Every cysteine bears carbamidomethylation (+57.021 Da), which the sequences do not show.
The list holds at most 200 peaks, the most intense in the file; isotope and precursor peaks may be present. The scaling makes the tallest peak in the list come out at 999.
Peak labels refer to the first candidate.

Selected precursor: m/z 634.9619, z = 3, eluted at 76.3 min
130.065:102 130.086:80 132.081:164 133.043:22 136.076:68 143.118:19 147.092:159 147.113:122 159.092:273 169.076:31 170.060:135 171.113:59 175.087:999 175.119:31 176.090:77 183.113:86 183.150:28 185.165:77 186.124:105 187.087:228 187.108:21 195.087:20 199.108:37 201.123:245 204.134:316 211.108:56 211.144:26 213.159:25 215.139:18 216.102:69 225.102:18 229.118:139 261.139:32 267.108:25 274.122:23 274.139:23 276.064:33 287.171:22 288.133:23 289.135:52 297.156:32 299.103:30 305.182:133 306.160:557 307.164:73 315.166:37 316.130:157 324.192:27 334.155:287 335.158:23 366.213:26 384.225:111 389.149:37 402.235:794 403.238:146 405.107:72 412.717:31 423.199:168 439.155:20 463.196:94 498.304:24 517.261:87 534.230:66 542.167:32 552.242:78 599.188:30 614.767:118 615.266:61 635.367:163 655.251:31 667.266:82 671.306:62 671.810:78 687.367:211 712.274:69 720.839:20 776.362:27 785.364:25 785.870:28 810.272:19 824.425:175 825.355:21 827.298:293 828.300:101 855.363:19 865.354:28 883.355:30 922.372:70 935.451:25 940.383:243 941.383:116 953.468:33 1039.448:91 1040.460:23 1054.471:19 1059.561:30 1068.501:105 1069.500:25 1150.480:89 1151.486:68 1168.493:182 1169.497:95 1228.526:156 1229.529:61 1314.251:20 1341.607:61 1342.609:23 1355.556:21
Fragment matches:
- 130.086: y1-NH3
- 133.043: C(cam) immonium
- 143.118: int GI-CO
- 147.113: y1
- 159.092: W immonium
- 171.113: int GI
- 185.165: int VI-CO
- 186.124: y2-H2O
- 187.108: y2-NH3
- 195.087: int HG
- 199.108: int PT
- 201.123: int EV-CO
- 204.134: y2
- 211.108: int EV-H2O
- 213.159: int VI
- 229.118: int EV
- 267.108: int EH
- 274.122: int IC
- 276.064: int CD
- 287.171: y3-H2O
- 288.133: int WE-CO
- 305.182: y3
- 306.160: a2
- 307.164: a2 iso1
- 316.130: int WE
- 334.155: b2
- 335.158: b2 iso1
- 384.225: y4-H2O
- 389.149: int ICD
- 402.235: y4
- 403.238: y4 iso1
- 405.107: int CDE
- 412.717: y8++
- 423.199: int HGID
- 439.155: int DEHG
- 463.196: b3
- 517.261: y5
- 542.167: int CDEH
- 614.767: y11++
- 615.266: y11++ iso1
- 671.306: y12++
- 671.810: y12++ iso1
- 687.367: y7
- 720.839: y13++
- 776.362: y14-H2O++
- 785.364: y14++
- 785.870: y14++ iso1
- 824.425: y8
- 935.451: y9-H2O
- 953.468: y9
- 1068.501: y10
- 1069.500: y10 iso1
- 1228.526: y11
- 1229.529: y11 iso1
- 1341.607: y12
- 1342.609: y12 iso1
Candidates:
1) FWEVICDEHGIDPTGK: 99%
Modifications: only the fixed ones | Calculated monoisotopic mass: 1901.8618 Da | Backbone bonds with an ion: 13 of 15 | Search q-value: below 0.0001 | Neutral mass: 1901.864 Da | Residues the ladder does not order: F1-W2, G10-I11

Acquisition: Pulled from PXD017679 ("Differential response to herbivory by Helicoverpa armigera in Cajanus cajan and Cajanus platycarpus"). Sample organism: Cajanus cajan. Conditions of this sample: material: leaf. The digestion used trypsin. Spectra were acquired on Q Exactive HF.